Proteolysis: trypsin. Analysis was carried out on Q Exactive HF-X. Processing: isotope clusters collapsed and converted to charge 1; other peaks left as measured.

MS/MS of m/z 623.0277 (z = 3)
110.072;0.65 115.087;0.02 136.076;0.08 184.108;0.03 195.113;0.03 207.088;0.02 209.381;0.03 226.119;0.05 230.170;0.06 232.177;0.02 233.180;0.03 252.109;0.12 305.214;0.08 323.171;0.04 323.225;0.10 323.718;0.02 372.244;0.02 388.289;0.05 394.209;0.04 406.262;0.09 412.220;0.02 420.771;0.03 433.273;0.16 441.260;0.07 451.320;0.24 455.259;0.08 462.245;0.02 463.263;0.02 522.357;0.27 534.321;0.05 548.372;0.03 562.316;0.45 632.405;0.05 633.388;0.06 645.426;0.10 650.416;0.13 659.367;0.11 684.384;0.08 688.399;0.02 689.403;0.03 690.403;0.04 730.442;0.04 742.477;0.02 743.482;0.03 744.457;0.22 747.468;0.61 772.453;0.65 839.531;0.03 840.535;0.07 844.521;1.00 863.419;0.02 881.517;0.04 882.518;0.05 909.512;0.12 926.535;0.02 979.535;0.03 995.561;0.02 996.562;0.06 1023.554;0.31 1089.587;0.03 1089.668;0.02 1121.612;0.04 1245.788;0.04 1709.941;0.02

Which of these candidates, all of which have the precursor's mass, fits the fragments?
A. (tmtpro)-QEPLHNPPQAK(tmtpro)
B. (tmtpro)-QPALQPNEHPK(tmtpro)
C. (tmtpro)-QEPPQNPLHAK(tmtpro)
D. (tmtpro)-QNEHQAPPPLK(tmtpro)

(A)
A count of matched b and y ions gives 12 for A, 3 for B, 5 for C and 2 for D.

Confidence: 99%
Fragment matches:
  110.07 imm H
  195.11 internal PP
  226.12 internal PQ
  252.11 internal HN
  305.21 whole tag
  323.17 internal PPQ
  394.21 internal PPQA
  433.27 b1
  451.32 y1
  455.26 b5²⁺
  462.25 internal PLHN
  522.36 y2
  534.32 a2
  562.32 b2
  632.41 y3-H2O
  633.39 y3-NH3
  650.42 y3
  659.37 b3
  730.44 y4-NH3
  744.46 a4
  747.47 y4
  772.45 b4
  844.52 y5
  881.52 a5
  909.51 b5
  995.56 a6
  1023.55 b6